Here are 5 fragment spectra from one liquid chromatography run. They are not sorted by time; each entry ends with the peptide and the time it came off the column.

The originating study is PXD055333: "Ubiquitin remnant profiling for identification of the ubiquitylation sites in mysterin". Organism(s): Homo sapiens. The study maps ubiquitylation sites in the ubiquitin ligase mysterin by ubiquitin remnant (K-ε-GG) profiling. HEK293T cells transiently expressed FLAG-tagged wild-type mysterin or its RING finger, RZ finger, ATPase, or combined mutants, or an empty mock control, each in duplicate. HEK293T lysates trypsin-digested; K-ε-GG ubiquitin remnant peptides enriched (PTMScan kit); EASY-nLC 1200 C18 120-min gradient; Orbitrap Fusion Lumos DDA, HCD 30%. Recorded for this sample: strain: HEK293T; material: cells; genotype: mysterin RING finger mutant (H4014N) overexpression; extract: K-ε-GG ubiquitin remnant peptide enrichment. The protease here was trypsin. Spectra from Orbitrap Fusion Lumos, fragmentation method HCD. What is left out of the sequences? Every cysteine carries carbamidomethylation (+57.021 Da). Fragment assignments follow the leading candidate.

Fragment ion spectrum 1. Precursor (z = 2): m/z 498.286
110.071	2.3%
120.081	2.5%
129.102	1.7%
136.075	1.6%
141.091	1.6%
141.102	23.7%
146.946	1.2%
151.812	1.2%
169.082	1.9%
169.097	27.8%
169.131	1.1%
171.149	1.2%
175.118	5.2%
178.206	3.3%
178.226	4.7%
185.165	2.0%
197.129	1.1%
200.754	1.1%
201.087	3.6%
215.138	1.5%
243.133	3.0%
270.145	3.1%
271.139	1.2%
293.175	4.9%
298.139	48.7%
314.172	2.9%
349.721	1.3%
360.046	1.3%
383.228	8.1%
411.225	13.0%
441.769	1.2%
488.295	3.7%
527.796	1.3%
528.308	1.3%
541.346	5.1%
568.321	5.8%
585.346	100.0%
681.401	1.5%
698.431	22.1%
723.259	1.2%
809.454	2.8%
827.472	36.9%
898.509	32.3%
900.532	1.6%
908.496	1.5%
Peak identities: y4 at 585.346, b3 at 298.139, y6 at 827.472, y7 at 898.509, b2 at 169.097, a2 at 141.102, y5 at 698.431, b4 at 411.225, a4 at 383.228, y4-NH3 at 568.321, y1 at 175.118, y4 2+ at 293.175, y3 at 488.295, internal AE at 201.087, a3 at 270.145, internal EL at 243.133, internal AEL at 314.172, y6-H2O at 809.454, internal EL-CO at 215.138, y5-NH3 at 681.401, y5 2+ at 349.721
Top hit: PAELPAK[+114.0429]R
Estimated probability: 0.99
Elution time: 52.5 minutes

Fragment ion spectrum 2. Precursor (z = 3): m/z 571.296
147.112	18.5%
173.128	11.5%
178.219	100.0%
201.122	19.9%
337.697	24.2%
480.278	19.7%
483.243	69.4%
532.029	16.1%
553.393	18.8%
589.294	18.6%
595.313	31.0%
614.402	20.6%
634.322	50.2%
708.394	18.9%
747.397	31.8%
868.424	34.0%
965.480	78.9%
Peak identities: y8 at 965.480, y8 2+ at 483.243, b4 at 634.322, y7 at 868.424, b5 at 747.397, y5 at 595.313, y4 at 480.278, y6 at 708.394, y1 at 147.112
Top hit: YK[+114.0429]DILPCLDGYLK
Estimated probability: 0.99
Elution time: 80.1 minutes

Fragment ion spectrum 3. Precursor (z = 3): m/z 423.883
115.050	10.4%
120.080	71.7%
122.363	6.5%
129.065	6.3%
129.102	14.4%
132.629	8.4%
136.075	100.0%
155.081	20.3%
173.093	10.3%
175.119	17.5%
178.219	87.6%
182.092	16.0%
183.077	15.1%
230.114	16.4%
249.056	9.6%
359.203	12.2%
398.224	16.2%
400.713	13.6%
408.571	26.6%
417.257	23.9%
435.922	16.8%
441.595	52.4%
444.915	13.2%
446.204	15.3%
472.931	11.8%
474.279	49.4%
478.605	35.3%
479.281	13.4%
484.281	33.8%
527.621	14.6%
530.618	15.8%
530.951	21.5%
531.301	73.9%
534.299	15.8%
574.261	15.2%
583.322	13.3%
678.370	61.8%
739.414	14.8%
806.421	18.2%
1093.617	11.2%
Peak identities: imm Y at 136.075, y4 at 531.301, imm F at 120.080, y5 at 678.370, y3 at 474.279, y2 at 417.257, y6 at 806.421, y1 at 175.119, internal TQ at 230.114, b2-H2O at 182.092, b4-H2O at 446.204, b5-H2O at 574.261, b2-NH3 at 183.077, internal GG at 115.050
Top hit: QAYTQFGGK[+114.0429]R
Estimated probability: 0.99
Elution time: 38.5 minutes

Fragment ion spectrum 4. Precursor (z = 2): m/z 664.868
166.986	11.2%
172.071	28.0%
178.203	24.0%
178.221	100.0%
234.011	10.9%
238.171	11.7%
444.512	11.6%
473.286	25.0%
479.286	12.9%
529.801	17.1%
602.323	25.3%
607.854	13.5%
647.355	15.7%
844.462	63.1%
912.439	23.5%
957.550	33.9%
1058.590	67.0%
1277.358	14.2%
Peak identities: y8 at 1058.590, y6 at 844.462, y7 at 957.550, b2 at 172.071, y5 at 602.323, y4 at 473.286, y8 2+ at 529.801, y7 2+ at 479.286
Top hit: GNVTLK[+114.0429]ELNAR
Estimated probability: 0.99
Elution time: 47.0 minutes

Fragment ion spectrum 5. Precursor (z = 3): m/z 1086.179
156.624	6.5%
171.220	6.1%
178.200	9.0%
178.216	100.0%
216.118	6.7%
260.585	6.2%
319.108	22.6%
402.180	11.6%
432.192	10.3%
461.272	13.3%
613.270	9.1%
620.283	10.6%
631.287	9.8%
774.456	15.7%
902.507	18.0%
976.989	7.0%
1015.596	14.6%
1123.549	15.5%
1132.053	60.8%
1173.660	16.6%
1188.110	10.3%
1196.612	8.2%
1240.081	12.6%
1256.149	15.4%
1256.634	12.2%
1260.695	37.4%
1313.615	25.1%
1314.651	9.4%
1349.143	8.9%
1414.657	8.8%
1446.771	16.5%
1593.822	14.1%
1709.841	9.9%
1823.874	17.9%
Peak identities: y20 2+ at 1132.053, y12 at 1260.695, y23 2+ at 1313.615, b3 at 319.108, y8 at 902.507, y11 at 1173.660, y13 at 1446.771, y20-NH3 2+ at 1123.549, y9 at 1015.596, y5 at 461.272, y22 2+ at 1240.081, internal CLQ at 402.180, b4 at 432.192, b6 at 631.287, y24 2+ at 1349.143
Top hit: SACLQAFSEPENVDDFWSSALQAK[+114.0429]SAGVK
Estimated probability: 0.99
Elution time: 90.3 minutes